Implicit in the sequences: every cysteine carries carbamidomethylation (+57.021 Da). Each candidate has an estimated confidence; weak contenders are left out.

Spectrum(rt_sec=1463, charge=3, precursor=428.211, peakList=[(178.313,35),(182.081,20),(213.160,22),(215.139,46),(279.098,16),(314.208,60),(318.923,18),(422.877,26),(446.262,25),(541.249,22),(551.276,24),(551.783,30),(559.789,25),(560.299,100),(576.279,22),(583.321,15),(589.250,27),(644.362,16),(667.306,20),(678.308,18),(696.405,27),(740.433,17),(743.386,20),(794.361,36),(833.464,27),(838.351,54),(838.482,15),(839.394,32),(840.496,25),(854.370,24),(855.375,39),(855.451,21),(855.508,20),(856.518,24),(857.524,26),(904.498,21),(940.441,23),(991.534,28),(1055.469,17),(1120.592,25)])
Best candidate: NTNHGHILVDY [fairly confident, 85%] / other [doubtful, 15%]
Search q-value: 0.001
From protein: Glucose-6-phosphate isomerase (GPI, P06744)
Protein positions: 45-55
Taxon: Homo sapiens
Observed mass: 1281.611 Da
Residues the ladder does not order: N1-G5, I7-D10
Assignments: 182.081 y1 | 743.386 z6 | 551.276 b10(2+) | 541.249 c5 | 678.308 c6 | 559.789 c10(2+) | 279.098 y2-H2O | 576.279 y10-NH3(2+) | 551.783 b10(2+) isotope

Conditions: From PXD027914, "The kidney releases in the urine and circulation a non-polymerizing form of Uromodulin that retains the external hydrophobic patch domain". The sample analysed here came from Homo sapiens. Proteolysis: chymotrypsin. Tandem mass spectra were obtained by EThcD.